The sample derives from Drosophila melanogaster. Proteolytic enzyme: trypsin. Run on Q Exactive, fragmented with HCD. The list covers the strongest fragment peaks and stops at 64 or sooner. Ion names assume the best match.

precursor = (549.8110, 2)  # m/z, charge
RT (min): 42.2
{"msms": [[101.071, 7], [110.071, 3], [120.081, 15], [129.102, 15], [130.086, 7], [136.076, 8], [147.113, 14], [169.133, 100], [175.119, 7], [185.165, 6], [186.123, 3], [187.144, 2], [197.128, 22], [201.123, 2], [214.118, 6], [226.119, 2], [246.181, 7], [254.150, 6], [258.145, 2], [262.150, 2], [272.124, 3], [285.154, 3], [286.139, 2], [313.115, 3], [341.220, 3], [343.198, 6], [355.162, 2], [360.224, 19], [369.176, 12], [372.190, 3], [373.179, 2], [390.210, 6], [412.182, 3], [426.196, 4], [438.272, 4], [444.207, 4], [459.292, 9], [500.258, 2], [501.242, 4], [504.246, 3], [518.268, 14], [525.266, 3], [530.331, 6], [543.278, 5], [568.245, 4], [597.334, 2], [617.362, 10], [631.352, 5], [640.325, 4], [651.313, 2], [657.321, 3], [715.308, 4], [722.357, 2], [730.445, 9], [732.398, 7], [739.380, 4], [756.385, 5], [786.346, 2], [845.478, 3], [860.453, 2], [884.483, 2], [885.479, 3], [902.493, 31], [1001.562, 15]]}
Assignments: a2 169.13, y9 902.49, b2 197.13, y3 360.22, y10 1001.56, y1-H2O 129.10, y1 147.11, b4 369.18, y6 617.36, y4 459.29, y7 730.45, y2 246.18, y1-NH3 130.09, y3-NH3 343.20, int. VN 214.12, b3 254.15, y5 530.33, b7 640.33, int. VGD 272.12, int. SAVN 372.19, y8 845.48, int. AVN 285.15, int. VN-CO 186.12, y9-H2O 884.48, int. SAV 258.15, int. LS 201.12, int. GDL 286.14
Proposed sequence: PVGDLSAVNVK
ID confidence: 99%
Elemental formula: C48H83N13O16
Theoretical neutral mass: 1097.6081 Da
Precursor mass error: -0.6 ppm
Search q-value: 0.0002
Protein: AT02348p (UQCR-C2, Q9VV75)
Protein positions: 25-35